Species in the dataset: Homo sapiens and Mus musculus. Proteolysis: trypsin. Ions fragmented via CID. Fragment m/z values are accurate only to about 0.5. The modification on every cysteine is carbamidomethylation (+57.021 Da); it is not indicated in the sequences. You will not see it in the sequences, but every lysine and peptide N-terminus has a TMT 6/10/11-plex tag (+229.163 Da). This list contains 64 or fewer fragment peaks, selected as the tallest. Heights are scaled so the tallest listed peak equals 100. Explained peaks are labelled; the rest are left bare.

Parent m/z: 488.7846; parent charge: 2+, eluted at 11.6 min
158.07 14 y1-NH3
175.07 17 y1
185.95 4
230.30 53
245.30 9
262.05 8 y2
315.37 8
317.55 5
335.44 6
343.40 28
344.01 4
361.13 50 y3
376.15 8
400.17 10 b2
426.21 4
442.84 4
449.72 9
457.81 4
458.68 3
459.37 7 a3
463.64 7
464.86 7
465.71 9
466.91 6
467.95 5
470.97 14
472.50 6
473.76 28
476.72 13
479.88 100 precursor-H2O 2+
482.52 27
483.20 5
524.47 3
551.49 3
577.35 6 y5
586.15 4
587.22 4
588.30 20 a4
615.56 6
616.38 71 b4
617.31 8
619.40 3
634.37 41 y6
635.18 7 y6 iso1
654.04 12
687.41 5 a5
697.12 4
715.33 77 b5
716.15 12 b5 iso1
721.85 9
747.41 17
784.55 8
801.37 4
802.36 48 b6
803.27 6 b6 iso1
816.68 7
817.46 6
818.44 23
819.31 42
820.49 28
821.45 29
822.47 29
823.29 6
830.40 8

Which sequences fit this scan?
LGSEVSR
Probability correct: 98%
Alternatives: none

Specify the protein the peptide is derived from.
RAB11-binding protein RELCH (Relch, Q148V7, Mus musculus), residues 505 to 511.

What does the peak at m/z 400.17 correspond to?
m/z 400.17 represents b2, namely the first 2 residues (LG), charge 1+.

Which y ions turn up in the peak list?
y1, y2, y3, y5 and y6.